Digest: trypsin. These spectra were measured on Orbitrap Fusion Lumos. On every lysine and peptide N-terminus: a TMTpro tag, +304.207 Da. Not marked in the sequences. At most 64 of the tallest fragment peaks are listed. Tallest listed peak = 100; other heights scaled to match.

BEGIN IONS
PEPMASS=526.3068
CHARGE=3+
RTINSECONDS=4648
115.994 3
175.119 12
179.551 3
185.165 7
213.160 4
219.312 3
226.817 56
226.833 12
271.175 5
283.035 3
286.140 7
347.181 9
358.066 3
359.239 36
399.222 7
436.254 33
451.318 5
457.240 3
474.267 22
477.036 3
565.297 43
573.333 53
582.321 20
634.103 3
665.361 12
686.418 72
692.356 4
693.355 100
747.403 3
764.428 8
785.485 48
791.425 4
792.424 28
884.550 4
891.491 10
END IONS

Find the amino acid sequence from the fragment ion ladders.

Precursor: m/z 526.3068; charge: 3+; neutral mass: 1575.899 Da.

y ions read from the C-terminal end; the starting point is water plus a proton (19.018):
y1 175.119: +156.101 = R
y3 359.239: +184.120 = a gap that may be A + L/I (this step gives no order)
y4 474.267: +115.028 = D
y5 573.333: +99.066 = V
y6 686.418: +113.085 = L/I
y7 785.485: +99.067 = V
y8 884.550: +99.065 = V
Remaining mass between the last y ion and MH+: 692.36 = a gap that this step does not resolve

Stepping through the b ions from the N-terminus, beginning from a proton (1.007):
b1 436.254: +435.247 = M with the terminal +304.21
b2 565.297: +129.043 = E
b3 693.355: +128.058 = Q
b4 792.424: +99.069 = V
b5 891.491: +99.067 = V

Putting the steps together: MEQVVLVD[gap 184.120]R. This is not a full sequence. L = Leu or Ile.

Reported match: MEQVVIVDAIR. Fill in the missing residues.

Gap 184.120 -> AI (184.121)
Calculated mass 1575.898 Da; observed 1575.899 Da.

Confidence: 99%
Assigned peaks: 175.119 -> y(1), 185.165 -> internal-VI-CO, 213.160 -> internal-VI, 271.175 -> y(2)-NH3, 286.140 -> internal-VDA, 359.239 -> y(3), 399.222 -> internal-IVDA, 436.254 -> b(1), 457.240 -> y(4)-NH3, 474.267 -> y(4), 565.297 -> b(2), 573.333 -> y(5), 665.361 -> a(3), 686.418 -> y(6), 693.355 -> b(3), 764.428 -> a(4), 785.485 -> y(7), 792.424 -> b(4), 884.550 -> y(8), 891.491 -> b(5)